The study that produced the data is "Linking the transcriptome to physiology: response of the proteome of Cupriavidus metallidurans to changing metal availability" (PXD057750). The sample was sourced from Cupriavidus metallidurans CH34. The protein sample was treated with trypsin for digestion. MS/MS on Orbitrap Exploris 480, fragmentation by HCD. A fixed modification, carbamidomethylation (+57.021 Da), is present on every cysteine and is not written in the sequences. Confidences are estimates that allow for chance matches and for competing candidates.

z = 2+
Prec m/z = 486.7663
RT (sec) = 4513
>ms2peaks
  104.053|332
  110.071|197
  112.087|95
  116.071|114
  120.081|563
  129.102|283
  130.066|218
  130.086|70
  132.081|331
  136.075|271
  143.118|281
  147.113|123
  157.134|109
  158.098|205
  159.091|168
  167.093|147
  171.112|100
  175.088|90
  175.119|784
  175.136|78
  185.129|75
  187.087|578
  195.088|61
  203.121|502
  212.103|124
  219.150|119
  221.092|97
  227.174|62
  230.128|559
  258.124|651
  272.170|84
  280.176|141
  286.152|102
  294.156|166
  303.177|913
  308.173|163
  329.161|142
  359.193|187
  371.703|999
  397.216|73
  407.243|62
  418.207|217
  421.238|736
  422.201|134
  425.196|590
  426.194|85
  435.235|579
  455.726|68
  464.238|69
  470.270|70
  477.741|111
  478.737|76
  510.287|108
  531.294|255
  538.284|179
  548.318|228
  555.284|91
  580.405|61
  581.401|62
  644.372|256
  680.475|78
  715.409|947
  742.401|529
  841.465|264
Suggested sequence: AWALLDQR 99%
PTMs: none | Elemental formula: C44H69N13O12 | Intensity explained: 30% | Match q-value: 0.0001 | Source protein: ATPase with possible chaperone-like activity (MoxR-like) (moxR, Q1LH78) | Location: 256-263 | Protein's organism: Cupriavidus metallidurans | Observed mass: 971.518 Da
Fragment ions: y1 = 175.119, y2 = 303.177, y3 = 418.207, y5 = 644.372, y6 = 715.409, b2 = 258.124, b3 = 329.161, y2-NH3 = 286.152, a2 = 230.128, imm. R-NH3 = 112.087, imm. W = 159.091